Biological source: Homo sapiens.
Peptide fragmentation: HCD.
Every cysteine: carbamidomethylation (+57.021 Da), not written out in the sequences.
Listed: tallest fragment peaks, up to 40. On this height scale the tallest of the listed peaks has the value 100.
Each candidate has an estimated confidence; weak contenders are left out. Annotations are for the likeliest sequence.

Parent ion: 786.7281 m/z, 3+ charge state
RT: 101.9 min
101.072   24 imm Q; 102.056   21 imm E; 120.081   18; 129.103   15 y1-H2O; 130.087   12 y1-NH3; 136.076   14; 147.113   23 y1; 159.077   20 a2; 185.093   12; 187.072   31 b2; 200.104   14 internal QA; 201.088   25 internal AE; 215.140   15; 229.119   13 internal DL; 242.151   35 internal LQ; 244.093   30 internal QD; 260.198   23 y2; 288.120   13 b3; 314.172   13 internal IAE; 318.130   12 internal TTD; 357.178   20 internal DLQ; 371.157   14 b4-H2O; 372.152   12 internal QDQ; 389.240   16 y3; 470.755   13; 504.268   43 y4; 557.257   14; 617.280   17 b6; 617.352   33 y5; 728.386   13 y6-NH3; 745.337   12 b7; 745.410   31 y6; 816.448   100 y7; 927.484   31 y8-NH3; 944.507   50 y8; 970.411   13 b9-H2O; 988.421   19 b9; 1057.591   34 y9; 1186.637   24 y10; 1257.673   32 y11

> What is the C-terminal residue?
K = lysine.

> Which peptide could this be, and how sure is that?
GETTDLQDQIAELQAQIDELK
Est. probability: 99%

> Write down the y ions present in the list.
y1, y2, y3, y4, y5, y6, y7, y8, y9, y10 and y11.

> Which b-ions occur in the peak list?
b2, b3, b6, b7 and b9.